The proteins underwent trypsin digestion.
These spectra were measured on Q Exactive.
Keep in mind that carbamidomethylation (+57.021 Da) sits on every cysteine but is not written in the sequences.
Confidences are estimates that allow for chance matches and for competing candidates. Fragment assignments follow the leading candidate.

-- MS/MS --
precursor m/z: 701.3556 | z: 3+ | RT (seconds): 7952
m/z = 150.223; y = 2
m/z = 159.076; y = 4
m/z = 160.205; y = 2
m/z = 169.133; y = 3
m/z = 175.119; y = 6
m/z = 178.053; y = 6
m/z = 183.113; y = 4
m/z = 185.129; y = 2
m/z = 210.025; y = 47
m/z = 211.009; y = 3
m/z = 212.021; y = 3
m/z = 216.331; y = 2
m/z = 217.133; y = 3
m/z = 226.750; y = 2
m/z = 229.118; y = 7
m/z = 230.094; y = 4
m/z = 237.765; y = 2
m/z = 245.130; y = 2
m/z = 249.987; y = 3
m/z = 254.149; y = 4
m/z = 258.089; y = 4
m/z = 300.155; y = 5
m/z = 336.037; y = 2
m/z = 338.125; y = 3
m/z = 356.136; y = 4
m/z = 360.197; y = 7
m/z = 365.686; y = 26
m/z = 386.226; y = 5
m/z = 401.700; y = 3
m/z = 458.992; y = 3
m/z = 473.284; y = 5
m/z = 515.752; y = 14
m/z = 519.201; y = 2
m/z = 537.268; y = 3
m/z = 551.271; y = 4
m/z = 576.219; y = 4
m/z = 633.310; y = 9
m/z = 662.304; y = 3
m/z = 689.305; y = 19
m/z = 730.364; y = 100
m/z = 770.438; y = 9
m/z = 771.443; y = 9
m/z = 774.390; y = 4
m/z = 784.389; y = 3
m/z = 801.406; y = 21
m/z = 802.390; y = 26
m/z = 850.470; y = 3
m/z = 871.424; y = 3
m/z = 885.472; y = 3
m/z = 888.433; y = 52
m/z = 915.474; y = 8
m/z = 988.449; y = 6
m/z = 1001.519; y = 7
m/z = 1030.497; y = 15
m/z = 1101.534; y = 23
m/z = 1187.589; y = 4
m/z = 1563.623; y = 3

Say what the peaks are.
730.364: y6 | 888.433: y8 | 365.686: y6²⁺ | 802.390: b7 | 1101.534: b10 | 801.406: y7 | 689.305: b6 | 1030.497: b9 | 515.752: b9²⁺ | 633.310: y5 | 915.474: b8 | 1001.519: y9 | 360.197: y3 | 229.118: ID internal | 175.119: y1 | 473.284: y4 | 300.155: IDA internal | 774.390: a7 | 576.219: b5 | 356.136: b3 | 258.089: PC internal | 551.271: b10²⁺ | 230.094: PC-CO internal | 159.076: SA internal | 1187.589: y11 | 338.125: b3-H2O | 401.700: b7²⁺ | 784.389: b7-H2O | 519.201: b4 | 185.129: AL internal

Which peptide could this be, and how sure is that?
MSHYGLLIDALSAPCLGQR
Reliability: 99%
Also possible: -

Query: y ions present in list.
y1, y3, y4, y5, y6, y7, y8, y9 and y11.

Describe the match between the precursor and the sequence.
The deviation from the calculated m/z of 701.3556 is 0.0 ppm.